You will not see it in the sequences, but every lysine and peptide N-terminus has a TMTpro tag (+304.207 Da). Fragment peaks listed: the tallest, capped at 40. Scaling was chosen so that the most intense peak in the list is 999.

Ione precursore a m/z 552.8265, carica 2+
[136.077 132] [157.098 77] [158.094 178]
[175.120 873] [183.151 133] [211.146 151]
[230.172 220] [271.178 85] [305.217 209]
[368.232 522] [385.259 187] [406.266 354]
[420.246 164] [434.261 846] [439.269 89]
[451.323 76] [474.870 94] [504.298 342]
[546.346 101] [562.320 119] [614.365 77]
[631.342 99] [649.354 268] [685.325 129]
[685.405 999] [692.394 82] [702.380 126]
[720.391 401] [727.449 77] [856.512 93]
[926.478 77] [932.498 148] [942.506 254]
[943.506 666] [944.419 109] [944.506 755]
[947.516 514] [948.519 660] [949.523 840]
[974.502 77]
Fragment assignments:
175.120: y1
385.259: y3
614.365: y6
685.405: y7
420.246: b1
562.320: b3
649.354: b4
720.391: b5
158.094: y1-NH3
271.178: y2-NH3
368.232: y3-NH3
439.269: y4-NH3
631.342: b4-H2O
702.380: b5-H2O
692.394: a5
305.217: whole tag
Plausible peptides:
1. DAASAPLR (near certain, 99%)
Modifications: only the fixed ones
Elemental formula: C41[13C]7H82N12[15N]2O15
Precursor mass error: +11.3 ppm
Matched intensity: 39%
Cleavages seen: 6 of 7
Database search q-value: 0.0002
Protein's organism: Mus musculus
Order taken from the database: P6-L7

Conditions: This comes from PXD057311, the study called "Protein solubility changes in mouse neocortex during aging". The biological material was derived from Mus musculus. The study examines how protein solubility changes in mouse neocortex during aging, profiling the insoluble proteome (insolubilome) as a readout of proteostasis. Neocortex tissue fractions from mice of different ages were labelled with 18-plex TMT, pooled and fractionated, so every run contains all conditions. Recorded for this sample: run type: fraction series; material: neocortex; fraction: basic pH fraction 42. Peptides were generated by digestion with trypsin. The fragmentation method was HCD, and the measurements were made on Orbitrap Exploris 480.